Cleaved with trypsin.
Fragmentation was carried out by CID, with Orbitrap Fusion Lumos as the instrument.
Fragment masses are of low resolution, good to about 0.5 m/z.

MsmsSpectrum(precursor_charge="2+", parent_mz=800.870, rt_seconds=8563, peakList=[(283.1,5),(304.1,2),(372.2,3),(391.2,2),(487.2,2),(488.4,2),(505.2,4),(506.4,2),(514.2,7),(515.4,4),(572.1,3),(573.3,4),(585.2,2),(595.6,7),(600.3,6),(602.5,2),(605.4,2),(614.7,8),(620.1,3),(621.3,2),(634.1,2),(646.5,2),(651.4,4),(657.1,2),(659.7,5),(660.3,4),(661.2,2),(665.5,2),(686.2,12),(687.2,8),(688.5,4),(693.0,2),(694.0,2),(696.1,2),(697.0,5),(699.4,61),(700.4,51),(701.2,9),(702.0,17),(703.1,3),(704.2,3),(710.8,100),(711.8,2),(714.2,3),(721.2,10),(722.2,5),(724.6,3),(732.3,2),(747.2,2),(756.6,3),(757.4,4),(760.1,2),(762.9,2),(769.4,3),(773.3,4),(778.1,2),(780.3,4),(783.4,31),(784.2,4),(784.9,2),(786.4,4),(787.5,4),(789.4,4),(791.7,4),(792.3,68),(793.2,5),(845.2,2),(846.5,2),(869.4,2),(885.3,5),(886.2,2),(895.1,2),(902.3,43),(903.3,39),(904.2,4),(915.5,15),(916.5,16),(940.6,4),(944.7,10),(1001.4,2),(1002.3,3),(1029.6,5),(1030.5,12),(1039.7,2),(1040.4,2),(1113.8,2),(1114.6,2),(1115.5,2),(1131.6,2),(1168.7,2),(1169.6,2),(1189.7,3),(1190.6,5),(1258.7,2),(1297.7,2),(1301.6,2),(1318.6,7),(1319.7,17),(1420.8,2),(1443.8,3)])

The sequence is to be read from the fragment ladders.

In neutral form, the 2+ precursor at m/z 800.870 has a mass of 1599.725 Da.

Take water plus a proton (19.018) as the start and read the y series from the C-terminus:
y2 283.1: +264.1 = a gap that may be T + Y (this step gives no order)
y4 572.1: +289.0 = a gap that may be C(+57.02) + E (this step gives no order)
y5 686.2: +114.1 = N
y7 902.3: +216.1 = a gap that may be D + T, or E + S (this step gives no order)
y9 1114.6: +212.3 = a gap that may be D + P, or L/I + V (this step gives no order)
Delta mass, final y ion to intact peptide (MH+): 486.1 = a gap that may be A + W, or C(+57.02) + P, or E + Q, or R + T, after taking off the terminal +229.16 (this step gives no order)

Series: b; read from: N-terminus; start: a proton (1.007):
b2 372.2: +371.2 = possibly A + A, after taking off the terminal +229.16
b3 487.2: +115.0 = D
b4 600.3: +113.1 = L/I
b5 699.4: +99.1 = V
b6 786.4: +87.0 = S
b7 915.5: +129.1 = E
b8 1029.6: +114.1 = N
b9 1189.7: +160.1 = C(+57.02)
b10 1318.6: +128.9 = E
MH+ less water exceeds the last b ion by 264.1, corresponding to a gap that may be T + Y (this step gives no order)

That gives [371.2 Da]DLVSENC(+57.02)E[264.1 Da]; these steps do not settle the rest. Read L as L or I.

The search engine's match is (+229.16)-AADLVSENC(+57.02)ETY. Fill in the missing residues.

Gap 371.2 -> (+229.16)-AA (371.237)
Gap 264.1 -> TY (264.111)
Calculated mass 1599.729 Da; observed 1599.725 Da.

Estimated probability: 99%
What each peak is: 283.1 = y2, 372.2 = b2, 487.2 = b3, 572.1 = y4, 600.3 = b4, 686.2 = y5, 699.4 = b5, 786.4 = b6, 792.3 = p-H2O(2+), 885.3 = y7-NH3, 886.2 = y7-NH3 isotope, 902.3 = y7, 915.5 = b7, 1029.6 = b8, 1114.6 = y9, 1115.5 = y9 isotope, 1189.7 = b9, 1301.6 = b10-NH3, 1318.6 = b10